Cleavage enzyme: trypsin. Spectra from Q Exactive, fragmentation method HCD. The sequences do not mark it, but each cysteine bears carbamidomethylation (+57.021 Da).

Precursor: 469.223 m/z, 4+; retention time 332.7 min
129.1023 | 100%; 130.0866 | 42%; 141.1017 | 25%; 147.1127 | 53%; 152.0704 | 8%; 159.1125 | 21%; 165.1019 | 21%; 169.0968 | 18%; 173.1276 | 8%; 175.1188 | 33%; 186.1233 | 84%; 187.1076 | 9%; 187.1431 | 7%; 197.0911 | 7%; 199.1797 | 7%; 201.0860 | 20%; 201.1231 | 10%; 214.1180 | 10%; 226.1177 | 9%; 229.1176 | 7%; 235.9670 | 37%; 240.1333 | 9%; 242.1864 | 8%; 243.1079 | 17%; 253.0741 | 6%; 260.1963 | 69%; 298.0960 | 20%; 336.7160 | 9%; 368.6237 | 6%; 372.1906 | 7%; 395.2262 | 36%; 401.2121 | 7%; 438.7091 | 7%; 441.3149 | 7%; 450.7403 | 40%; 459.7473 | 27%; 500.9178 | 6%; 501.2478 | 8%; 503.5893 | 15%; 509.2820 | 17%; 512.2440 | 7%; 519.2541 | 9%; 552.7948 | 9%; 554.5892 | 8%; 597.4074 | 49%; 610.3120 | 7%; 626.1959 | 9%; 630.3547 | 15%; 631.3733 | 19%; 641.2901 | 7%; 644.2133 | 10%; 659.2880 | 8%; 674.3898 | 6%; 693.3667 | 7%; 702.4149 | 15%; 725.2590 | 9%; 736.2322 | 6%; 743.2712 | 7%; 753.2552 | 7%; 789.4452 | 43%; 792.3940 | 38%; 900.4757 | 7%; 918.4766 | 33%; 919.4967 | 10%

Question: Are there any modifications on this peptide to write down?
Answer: Nope.

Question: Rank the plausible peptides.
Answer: NVCHGSDSVESANKEIK (confident, 99%)

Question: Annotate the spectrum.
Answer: 129.1023: y1-H2O, 130.0866: y1-NH3, 147.1127: y1, 159.1125: int(SV-CO), 169.0968: int(SV-H2O), 186.1233: a2, 187.1076: int(SV), 197.0911: b2-NH3, 201.1231: int(VE-CO), 214.1180: b2, 229.1176: int(VE), 242.1864: y2-H2O, 260.1963: y2, 298.0960: int(CH), 395.2262: y7++, 401.2121: int(SANK), 450.7403: y8-H2O++, 459.7473: y8++, 500.9178: y14+++, 501.2478: y14+++ iso1, 509.2820: y9++, 552.7948: y10++, 610.3120: y11++, 631.3733: y5, 702.4149: y6, 753.2552: b7-NH3, 789.4452: y7, 900.4757: y8-H2O

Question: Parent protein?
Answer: Nucleoside diphosphate kinase (TRIADDRAFT_49508, B3S5J6, Trichoplax adhaerens), residues 114 to 130.